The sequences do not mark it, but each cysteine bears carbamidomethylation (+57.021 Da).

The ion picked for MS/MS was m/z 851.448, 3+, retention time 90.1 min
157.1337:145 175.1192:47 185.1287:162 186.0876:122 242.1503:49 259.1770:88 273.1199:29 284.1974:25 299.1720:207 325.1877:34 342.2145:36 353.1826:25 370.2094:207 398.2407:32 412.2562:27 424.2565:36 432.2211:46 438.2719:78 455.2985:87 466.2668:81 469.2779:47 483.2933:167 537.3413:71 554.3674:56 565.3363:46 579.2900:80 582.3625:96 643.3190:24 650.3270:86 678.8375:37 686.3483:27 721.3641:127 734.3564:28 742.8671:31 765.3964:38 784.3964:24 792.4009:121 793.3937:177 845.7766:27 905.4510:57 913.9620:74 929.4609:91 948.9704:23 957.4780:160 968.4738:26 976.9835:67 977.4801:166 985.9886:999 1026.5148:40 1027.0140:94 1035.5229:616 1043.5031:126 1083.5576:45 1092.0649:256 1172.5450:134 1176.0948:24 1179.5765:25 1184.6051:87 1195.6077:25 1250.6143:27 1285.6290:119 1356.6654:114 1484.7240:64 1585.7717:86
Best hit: ALGQLVGSQLTQALENHAAAFQER [confident]
Chemical formula: C110H178N34O36
Matched intensity: 91%
Bond coverage: 20 of 23
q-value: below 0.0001
Order not fixed by the main ion series: A1-L2, Q9-L10, Q22-E23
Fragment assignments: y1 (175.1192); y3 (432.2211); y4 (579.2900); y5 (650.3270); y6 (721.3641); y7 (792.4009); y8 (929.4609); y9 (1043.5031); y10 (1172.5450); y11 (1285.6290); y11 2+ (643.3190); y12 (1356.6654); y12 2+ (678.8375); y13 (1484.7240); y13 2+ (742.8671); y14 (1585.7717); y14 2+ (793.3937); y16 2+ (913.9620); y17 2+ (957.4780); y18 2+ (985.9886); y19 2+ (1035.5229); y20 2+ (1092.0649); y22 2+ (1184.6051); b2 (185.1287); b3 (242.1503); b4 (370.2094); b5 (483.2933); b6 (582.3625); y13-NH3 2+ (734.3564); y16-NH3 2+ (905.4510); y17-NH3 2+ (948.9704); y18-H2O 2+ (976.9835); y18-NH3 2+ (977.4801); y19-H2O 2+ (1026.5148); y19-NH3 2+ (1027.0140); y20-NH3 2+ (1083.5576); y22-NH3 2+ (1176.0948); b4-NH3 (353.1826); b5-NH3 (466.2668); b6-NH3 (565.3363); a2 (157.1337); a4 (342.2145); a5 (455.2985); a6 (554.3674); precursor-NH3 3+ (845.7766); internal GQ (186.0876); internal GSQ (273.1199); internal LGQ (299.1720); internal GQLV (398.2407); internal LGQL (412.2562)

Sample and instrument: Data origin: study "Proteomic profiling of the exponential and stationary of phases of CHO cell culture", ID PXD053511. The sample under study is from Cricetulus griseus. Enzymatic digestion was performed using trypsin. Which instrument and fragmentation? Orbitrap Eclipse and HCD.